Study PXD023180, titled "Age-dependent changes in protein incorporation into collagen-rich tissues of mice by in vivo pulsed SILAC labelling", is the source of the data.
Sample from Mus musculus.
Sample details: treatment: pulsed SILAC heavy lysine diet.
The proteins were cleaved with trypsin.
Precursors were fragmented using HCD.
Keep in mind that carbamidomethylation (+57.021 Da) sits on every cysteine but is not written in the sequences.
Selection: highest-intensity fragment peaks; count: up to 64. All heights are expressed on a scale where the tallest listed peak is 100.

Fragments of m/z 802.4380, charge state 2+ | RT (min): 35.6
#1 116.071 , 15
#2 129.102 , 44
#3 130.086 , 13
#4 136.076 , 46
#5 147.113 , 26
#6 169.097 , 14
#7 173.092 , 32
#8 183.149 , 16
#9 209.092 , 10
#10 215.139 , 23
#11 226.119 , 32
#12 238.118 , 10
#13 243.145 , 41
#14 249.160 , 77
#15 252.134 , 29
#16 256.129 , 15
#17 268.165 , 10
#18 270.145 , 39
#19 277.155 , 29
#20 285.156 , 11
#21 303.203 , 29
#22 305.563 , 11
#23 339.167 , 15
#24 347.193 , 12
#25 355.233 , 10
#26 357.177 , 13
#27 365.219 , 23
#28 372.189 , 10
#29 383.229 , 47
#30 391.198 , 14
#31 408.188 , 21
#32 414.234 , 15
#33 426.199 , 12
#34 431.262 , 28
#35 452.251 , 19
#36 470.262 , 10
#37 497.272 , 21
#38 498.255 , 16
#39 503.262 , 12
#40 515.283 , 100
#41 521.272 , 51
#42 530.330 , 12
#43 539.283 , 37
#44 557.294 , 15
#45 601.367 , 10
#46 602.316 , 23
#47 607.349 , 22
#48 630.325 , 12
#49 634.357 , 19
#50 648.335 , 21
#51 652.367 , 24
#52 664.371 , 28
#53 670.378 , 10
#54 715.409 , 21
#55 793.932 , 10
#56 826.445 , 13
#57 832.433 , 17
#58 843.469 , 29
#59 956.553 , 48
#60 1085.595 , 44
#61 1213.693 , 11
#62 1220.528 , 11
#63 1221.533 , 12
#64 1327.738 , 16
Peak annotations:
| m/z | ion |
|---|---|
| 129.102 | y1-H2O |
| 130.086 | y1-NH3 |
| 136.076 | immonium Y |
| 147.113 | y1 |
| 249.160 | a2 |
| 277.155 | b2 |
| 285.156 | int. NAV |
| 303.203 | y3 |
| 372.189 | int. NKE |
| 391.198 | b3 |
| 414.234 | y4-NH3 |
| 431.262 | y4 |
| 470.262 | y9-NH3++ |
| 530.330 | y5 |
| 601.367 | y6 |
| 607.349 | y11++ |
| 630.325 | b5-H2O |
| 648.335 | b5 |
| 664.371 | y12++ |
| 715.409 | y7 |
| 793.932 | parent-NH3++ |
| 826.445 | y8-NH3 |
| 843.469 | y8 |
| 956.553 | y9 |
| 1085.595 | y10 |
| 1213.693 | y11 |
| 1327.738 | y12 |
Peptide candidates:
1. YINKEIQNAVQGVK [strong, 90%]
Formula: C71H118N20O22
Precursor error: -7.2 ppm
Bonds covered: 11 of 13
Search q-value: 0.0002
Species: Mus musculus
Measured neutral mass: 1602.861 Da
Residues the ladder does not order: Y1-I2, G12-V13